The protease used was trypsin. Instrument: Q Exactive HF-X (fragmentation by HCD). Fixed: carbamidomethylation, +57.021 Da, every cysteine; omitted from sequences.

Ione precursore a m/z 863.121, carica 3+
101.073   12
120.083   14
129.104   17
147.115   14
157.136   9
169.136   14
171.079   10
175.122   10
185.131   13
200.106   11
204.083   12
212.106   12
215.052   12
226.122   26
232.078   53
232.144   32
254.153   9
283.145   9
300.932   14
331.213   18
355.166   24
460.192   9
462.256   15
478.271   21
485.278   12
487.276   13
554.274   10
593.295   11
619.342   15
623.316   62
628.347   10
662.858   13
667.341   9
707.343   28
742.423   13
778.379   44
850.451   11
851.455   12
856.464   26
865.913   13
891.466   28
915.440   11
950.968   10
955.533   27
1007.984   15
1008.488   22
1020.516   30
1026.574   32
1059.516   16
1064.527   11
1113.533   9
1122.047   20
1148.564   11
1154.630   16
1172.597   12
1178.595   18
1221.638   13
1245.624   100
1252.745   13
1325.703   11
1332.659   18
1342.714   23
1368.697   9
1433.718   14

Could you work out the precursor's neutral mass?
Result 2586.341 Da; calc: (m/z − 1.00728) × 3.

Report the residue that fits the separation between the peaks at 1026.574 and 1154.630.
The step is 128.056; glutamine (Q) has residue mass 128.059 and matches it.

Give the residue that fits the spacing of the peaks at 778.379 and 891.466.
Measured gap 113.087 versus residue mass 113.084: a match to leucine or isoleucine (L/I).

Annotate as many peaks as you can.
| m/z | ion |
|---|---|
| 1245.62 | y11 |
| 623.32 | y11^2 |
| 778.38 | y7 |
| 232.14 | y2 |
| 1026.57 | b11 |
| 1020.52 | y9 |
| 891.47 | y8 |
| 707.34 | y6 |
| 955.53 | b10 |
| 856.46 | b9 |
| 226.12 | internal PQ |
| 355.17 | b4-NH3 |
| 1342.71 | b14 |
| 478.27 | b10^2 |
| 331.21 | y3 |
| 1178.60 | b23^2 |
| 1332.66 | y12 |
| 1154.63 | b12 |
| 462.26 | y4 |
| 619.34 | b13-H2O^2 |
| 1433.72 | y13 |
| 185.13 | internal LA |
| 662.86 | b14-H2O^2 |
| 742.42 | b8 |
| 485.28 | b5 |
| 101.07 | imm(Q) |
| 1148.56 | y10 |
| 593.30 | y5 |
| 200.11 | internal AQ |
| 628.35 | b13^2 |
| 175.12 | y1 |
| 157.14 | internal LA-CO |

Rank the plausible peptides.
KGEGIGTVNVAQTSPQELANMMVGR (confidence 0.90)

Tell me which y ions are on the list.
y1, y2, y3, y4, y5, y6, y7, y8, y9, y10, y11, y12 and y13.

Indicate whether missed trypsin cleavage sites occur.
1 missed, following K1.

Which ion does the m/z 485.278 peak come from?
m/z 485.278 corresponds to b5, i.e. the first 5 residues (KGEGI), charge 1+.